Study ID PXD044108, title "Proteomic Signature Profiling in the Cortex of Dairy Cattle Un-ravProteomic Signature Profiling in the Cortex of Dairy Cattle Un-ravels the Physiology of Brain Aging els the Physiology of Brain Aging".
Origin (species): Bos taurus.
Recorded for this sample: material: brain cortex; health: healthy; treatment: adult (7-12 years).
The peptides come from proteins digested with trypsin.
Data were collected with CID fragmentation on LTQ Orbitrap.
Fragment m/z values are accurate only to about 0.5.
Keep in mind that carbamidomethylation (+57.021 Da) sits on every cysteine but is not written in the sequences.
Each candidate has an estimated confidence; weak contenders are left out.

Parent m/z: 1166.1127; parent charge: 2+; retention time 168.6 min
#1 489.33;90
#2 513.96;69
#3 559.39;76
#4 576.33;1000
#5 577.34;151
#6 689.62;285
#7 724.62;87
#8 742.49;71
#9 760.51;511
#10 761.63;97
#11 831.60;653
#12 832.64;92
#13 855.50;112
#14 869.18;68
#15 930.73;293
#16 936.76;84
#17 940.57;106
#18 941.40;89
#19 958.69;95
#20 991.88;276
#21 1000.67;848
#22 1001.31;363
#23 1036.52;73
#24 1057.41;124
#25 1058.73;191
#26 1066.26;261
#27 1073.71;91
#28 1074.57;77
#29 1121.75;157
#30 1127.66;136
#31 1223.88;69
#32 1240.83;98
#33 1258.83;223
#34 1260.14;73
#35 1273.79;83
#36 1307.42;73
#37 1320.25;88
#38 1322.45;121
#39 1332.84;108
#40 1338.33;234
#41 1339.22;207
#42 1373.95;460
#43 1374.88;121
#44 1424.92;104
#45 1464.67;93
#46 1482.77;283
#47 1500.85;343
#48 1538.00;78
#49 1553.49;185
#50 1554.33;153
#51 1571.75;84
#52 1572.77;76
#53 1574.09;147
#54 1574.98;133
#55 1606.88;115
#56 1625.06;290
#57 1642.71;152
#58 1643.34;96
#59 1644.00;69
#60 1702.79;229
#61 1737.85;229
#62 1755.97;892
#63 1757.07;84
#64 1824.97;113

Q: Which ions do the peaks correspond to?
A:
y4: 489.33
y5 +S: 576.33
y6 +I: 689.62
y7 +A: 760.51
y8 +A: 831.60
y9 +V: 930.73
y10 +Q: 1058.73
y12 +LS: 1258.83
y13 +D: 1373.95
y15 +SL: 1574.09
y16 +E: 1702.79
y19++ +PSL: 1000.67
y20++ +M: 1066.26
b9: 958.69
b10 +D: 1073.71
b12 +LS: 1273.79
b14 +QV: 1500.85
b15 +A: 1571.75
b16 +A: 1642.71
b17 +I: 1755.97
y5-NH3: 559.39
y7-H2O: 742.49
y11-H2O: 1127.66
y12-H2O: 1240.83
b9-H2O: 940.57
b14-H2O: 1482.77
b16-H2O: 1625.06
b18-H2O: 1824.97
y5 M+1: 577.34
y7 M+1: 761.63
y8 M+1: 832.64
b10 M+1: 1074.57
y13 M+1: 1374.88
b15 M+1: 1572.77
y15 M+1: 1574.98
b17 M+1: 1757.07

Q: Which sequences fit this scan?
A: SLMPSLESLDLSQVAAISNDLK - secure, 99%

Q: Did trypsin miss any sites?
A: It has none.

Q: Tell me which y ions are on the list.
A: y4, y5, y6, y7, y8, y9, y10, y12, y13, y15, y16, y19 and y20.

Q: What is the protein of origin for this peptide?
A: Neurofilament light polypeptide (NEFL, P02548), residues 63 to 84.